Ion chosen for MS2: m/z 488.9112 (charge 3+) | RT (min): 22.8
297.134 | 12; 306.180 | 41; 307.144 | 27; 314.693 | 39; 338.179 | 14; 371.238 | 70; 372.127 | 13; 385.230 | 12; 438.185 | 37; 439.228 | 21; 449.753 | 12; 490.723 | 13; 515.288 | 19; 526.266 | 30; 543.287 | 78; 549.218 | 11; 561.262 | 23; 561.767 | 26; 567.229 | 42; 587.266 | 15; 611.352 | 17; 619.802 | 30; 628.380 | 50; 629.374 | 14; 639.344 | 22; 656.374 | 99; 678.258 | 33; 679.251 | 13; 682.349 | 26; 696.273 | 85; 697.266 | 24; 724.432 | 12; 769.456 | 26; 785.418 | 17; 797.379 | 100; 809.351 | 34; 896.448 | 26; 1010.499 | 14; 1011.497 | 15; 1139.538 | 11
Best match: KREEILEEMC[+57.0215]K
Est. probability: 0.99
PTMs: carbamidomethylation on C10 | Chemical formula: C60H105N17O21S2 | Mass error: +0.4 ppm | Explained intensity: 52% | Bonds covered: 6 of 10 | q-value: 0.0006
Annotation: 307.144 (y2); 438.185 (y3); 567.229 (y4); 696.273 (y5); 809.351 (y6); 543.287 (b4); 656.374 (b5); 769.456 (b6); 385.230 (b6^2); 449.753 (b7^2); 549.218 (y4-H2O); 678.258 (y5-H2O); 679.251 (y5-NH3); 526.266 (b4-NH3); 639.344 (b5-NH3); 1010.499 (b8-NH3); 628.380 (a5); 1011.497 (b8-NH3 iso1)

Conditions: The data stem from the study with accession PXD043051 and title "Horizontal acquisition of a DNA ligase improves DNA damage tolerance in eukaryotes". The specimen is from Adineta vaga. Sample details: material: whole animal soluble protein extract. Peptides were generated by digestion with trypsin. The experiment used timsTOF Pro as its mass spectrometer.